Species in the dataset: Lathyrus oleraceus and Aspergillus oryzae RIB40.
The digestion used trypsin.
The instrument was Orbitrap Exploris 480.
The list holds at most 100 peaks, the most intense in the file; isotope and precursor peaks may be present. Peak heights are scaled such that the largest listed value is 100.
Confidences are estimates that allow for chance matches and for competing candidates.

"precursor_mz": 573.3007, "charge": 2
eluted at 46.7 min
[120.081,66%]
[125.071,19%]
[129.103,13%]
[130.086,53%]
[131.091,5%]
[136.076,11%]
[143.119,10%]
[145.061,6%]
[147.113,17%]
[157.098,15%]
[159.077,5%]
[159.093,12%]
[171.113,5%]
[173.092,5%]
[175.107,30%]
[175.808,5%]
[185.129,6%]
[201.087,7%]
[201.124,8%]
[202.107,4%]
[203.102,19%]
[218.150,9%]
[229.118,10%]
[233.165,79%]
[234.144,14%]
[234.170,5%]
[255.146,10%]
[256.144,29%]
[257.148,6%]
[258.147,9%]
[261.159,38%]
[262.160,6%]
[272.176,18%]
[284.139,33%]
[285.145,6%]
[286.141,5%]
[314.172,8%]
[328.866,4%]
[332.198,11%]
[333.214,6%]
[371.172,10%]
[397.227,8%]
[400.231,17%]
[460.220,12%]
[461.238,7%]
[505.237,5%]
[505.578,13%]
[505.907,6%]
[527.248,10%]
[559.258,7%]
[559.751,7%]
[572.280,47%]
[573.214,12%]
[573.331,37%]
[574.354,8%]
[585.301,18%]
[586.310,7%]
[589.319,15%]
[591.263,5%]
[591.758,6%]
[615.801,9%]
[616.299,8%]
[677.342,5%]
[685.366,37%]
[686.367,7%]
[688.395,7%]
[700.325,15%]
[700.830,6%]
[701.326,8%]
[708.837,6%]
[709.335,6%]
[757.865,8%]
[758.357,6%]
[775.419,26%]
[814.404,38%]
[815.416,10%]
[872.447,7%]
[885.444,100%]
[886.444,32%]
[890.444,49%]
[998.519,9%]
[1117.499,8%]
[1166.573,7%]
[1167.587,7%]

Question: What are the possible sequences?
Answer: FLAELGDQPR
P(correct): 0.99
Competing matches: n/a

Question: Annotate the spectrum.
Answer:
885.444 → y8
233.165 → a2
120.081 → immonium F
814.404 → y7
261.159 → b2
685.366 → y6
886.444 → y8 13C
272.176 → y2
400.231 → y3
332.198 → b3
255.146 → y2-NH3
998.519 → y9
314.172 → internal LAE
461.238 → b4
686.367 → y6 13C
262.160 → b2 13C
234.170 → a2 13C
286.141 → internal LGD
Likely co-fragmented peptide: TTPWLGM[Oxidation]NVDHDVSK/3 at m/z 572.60, with y1 147.113, b2 203.102, y2 234.144, y3 333.214, y5 585.301, y6 700.325, y10 1117.499